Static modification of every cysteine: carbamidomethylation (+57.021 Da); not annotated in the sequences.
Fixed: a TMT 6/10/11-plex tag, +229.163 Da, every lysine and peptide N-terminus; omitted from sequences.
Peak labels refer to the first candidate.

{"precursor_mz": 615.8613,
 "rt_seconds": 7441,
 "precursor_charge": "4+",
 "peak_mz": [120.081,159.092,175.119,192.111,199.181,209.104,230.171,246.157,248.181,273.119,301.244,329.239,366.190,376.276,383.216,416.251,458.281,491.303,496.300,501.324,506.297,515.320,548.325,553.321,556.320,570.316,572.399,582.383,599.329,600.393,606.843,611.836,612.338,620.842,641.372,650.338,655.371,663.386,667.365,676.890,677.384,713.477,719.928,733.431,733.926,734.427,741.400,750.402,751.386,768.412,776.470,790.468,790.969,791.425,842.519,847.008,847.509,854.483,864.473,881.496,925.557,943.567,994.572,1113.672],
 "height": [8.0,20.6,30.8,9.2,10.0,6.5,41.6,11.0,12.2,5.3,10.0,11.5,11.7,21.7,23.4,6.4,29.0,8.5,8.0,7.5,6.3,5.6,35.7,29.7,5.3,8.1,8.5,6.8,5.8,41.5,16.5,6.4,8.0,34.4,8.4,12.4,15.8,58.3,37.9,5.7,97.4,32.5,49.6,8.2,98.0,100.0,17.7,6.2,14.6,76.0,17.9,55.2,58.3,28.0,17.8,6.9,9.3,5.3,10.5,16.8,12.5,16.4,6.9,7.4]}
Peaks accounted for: [(734.427, "b11 2+ isotope"), (733.926, "b11 2+"), (677.384, "b10 2+"), (768.412, "y7"), (790.969, "b12 2+ isotope"), (790.468, "b12 2+"), (230.171, "whole tag"), (667.365, "y6"), (620.842, "b9 2+"), (175.119, "y1"), (553.321, "y5"), (458.281, "b2"), (383.216, "y3"), (741.400, "b5"), (881.496, "y8"), (751.386, "y7-NH3"), (650.338, "y6-NH3"), (366.190, "y3-NH3"), (329.239, "b1"), (246.157, "y2"), (864.473, "y8-NH3"), (301.244, "a1"), (847.509, "b13 2+ isotope"), (192.111, "y3 2+"), (570.316, "b8 2+"), (612.338, "b9-H2O 2+ isotope"), (496.300, "y4"), (847.008, "b13 2+"), (994.572, "y9"), (209.104, "internal HA"), (611.836, "b9-H2O 2+"), (750.402, "y7-H2O"), (273.119, "internal TNG"), (854.483, "b6")]
Candidate: VEPGELRETLILITNGLHAR
Confidence: 0.99
Lower-ranked matches: none
Theoretical neutral mass: 2459.4063 Da
Precursor mass error: +4.0 ppm
Bond coverage: 16 of 19
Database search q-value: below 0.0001
Organism: Mus musculus
Order taken from the database: P3-E5, R7-E8

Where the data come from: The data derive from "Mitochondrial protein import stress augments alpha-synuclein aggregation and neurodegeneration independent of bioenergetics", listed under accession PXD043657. The sample analysed here came from Mus musculus. Digested with trypsin. Instrument of acquisition: Orbitrap Fusion Lumos.